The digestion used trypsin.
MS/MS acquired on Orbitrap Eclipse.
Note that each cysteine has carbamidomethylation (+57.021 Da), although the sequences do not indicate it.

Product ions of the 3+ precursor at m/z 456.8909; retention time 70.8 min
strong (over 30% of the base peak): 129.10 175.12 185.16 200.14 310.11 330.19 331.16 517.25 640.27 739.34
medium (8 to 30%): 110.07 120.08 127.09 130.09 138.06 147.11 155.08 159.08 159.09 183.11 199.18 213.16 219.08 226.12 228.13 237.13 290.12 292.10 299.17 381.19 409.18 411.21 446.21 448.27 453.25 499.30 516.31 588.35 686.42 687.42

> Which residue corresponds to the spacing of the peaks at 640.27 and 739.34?
gap=99.07; residue=valine (V); residue mass=99.07

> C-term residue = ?
Residue: serine (S).

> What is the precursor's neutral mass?
1367.651 Da, from (m/z − 1.00728) × 3.

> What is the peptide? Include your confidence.
NLAM[Oxidation]ALVGDHPGAS
ID confidence: 99%

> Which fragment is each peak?
331.16 y4 | 640.27 y7 | 739.34 y8 | 200.14 a2 | 310.11 internal GDH | 517.25 b5 | 446.21 b4 | 299.17 b3 | 228.13 b2 | 226.12 internal PGA | 409.18 internal VGDH | 290.12 internal AM[Oxidation]A | 110.07 H immonium | 159.08 y2-H2O | 453.25 b5-CH4SO

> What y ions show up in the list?
y4, y7 and y8.

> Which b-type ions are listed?
b2, b3, b4 and b5.